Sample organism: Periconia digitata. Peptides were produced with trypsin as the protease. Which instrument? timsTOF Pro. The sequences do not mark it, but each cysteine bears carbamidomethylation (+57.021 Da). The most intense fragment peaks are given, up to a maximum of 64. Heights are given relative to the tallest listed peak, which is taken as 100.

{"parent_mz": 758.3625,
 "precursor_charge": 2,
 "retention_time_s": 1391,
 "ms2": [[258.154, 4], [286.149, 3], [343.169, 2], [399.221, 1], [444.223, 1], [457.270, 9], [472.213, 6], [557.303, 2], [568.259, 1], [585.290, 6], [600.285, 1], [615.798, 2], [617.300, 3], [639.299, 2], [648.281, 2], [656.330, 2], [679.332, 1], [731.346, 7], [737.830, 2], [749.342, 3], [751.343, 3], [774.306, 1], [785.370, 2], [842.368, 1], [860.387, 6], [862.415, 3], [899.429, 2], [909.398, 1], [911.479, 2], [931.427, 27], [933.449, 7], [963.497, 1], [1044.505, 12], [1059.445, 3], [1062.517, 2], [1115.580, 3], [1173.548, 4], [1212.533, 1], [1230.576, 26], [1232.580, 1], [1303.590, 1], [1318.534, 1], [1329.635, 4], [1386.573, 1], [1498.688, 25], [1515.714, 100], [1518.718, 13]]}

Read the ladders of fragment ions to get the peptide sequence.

Precursor at m/z 758.3625 and 2+, hence neutral mass 1514.710 Da.

y ladder from the C-terminus, baseline water + proton = 19.018:
y(n) 457.270: +438.252 = a stretch of undetermined residues
y(n) 617.300: +160.030 = C(+57.02)
y(n) 731.346: +114.046 = N
y(n) 860.387: +129.041 = E
y(n) 931.427: +71.040 = A
y(n) 1044.505: +113.078 = L/I
y(n) 1173.548: +129.043 = E
y(n) 1230.576: +57.028 = G
y(n) 1329.635: +99.059 = V
Remaining mass between the last y ion and MH+: 186.08 = W

b series read N-terminus first; origin at a proton (1.007):
b2 286.149: +285.142 = a gap that fits E + R, or V + W (order open)
b3 343.169: +57.020 = G
b4 472.213: +129.044 = E
b5 585.290: +113.077 = L/I
b6 656.330: +71.040 = A
b7 785.370: +129.040 = E
b8 899.429: +114.059 = N
b9 1059.445: +160.016 = C(+57.02)
Going from the last b ion to the whole peptide (MH+ minus water): 438.26 = a stretch of undetermined residues

Partial sequence: WVGELAENC<gap 438.252>. Read L as L or I.

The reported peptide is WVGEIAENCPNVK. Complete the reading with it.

438.252: PNVK, 438.259 by calculation
Its calculated mass is 1514.719 Da, and the precursor gives 1514.710.

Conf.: secure, 99%
Peak identities: {"258.154": "a2", "286.149": "b2", "343.169": "b3", "399.221": "int(VGEI)", "444.223": "a4", "457.270": "y4", "472.213": "b4", "557.303": "a5", "585.290": "b5", "600.285": "y5-NH3", "615.798": "y11^2+", "617.300": "y5", "656.330": "b6", "731.346": "y6", "749.342": "precursor-H2O^2+", "785.370": "b7", "842.368": "y7-H2O", "860.387": "y7", "899.429": "b8", "931.427": "y8", "1044.505": "y9", "1059.445": "b9", "1173.548": "y10", "1212.533": "y11-H2O", "1230.576": "y11", "1329.635": "y12", "1515.714": "precursor"}